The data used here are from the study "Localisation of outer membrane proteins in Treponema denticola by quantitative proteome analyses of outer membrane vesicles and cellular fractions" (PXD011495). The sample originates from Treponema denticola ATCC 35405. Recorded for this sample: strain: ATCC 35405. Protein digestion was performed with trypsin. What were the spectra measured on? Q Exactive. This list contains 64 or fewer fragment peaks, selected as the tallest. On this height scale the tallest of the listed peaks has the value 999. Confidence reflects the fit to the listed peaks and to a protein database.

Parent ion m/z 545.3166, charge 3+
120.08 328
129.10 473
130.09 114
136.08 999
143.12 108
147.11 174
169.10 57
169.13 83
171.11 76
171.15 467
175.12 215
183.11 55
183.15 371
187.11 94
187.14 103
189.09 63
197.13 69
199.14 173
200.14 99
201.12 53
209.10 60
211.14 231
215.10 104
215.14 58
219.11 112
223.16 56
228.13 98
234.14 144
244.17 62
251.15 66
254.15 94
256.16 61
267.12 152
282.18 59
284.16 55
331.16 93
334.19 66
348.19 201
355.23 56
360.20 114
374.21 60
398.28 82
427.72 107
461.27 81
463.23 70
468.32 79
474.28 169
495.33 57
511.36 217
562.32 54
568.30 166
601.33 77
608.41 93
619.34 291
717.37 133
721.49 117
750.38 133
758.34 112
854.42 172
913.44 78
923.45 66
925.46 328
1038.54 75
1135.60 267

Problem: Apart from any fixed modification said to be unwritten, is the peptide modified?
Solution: Modifications to report: none.

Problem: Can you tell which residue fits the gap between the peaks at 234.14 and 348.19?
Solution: Peak-to-peak difference 114.05; matches asparagine (N), residue mass 114.04.

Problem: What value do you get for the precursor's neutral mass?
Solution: The value is 1632.928 Da, the product of (m/z − 1.00728) and 3.

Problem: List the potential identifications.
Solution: AKVVIPLYMGTLNSK
Reliability: very high, 99%

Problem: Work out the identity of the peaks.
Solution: 129.10: y1-H2O; 130.09: y1-NH3; 136.08: imm. Y; 147.11: y1; 183.11: b2-NH3; 200.14: b2; 234.14: y2; 282.18: b3-NH3; 331.16: y3-NH3; 348.19: y3; 374.21: internal PLY; 398.28: b4; 461.27: y4; 511.36: b5; 562.32: y5; 601.33: y6-H2O; 608.41: b6; 619.34: y6; 721.49: b7; 750.38: y7; 913.44: y8

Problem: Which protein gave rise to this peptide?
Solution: Major outer sheath protein (TDE_0405, F7IWF6), residues 56 to 70.

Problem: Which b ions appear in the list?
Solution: b2, b4, b5, b6 and b7.

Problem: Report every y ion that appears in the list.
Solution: y1, y2, y3, y4, y5, y6, y7 and y8.

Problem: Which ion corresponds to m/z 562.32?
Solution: Assignment for m/z 562.32: y5, i.e. the last 5 residues (TLNSK), charge 1+.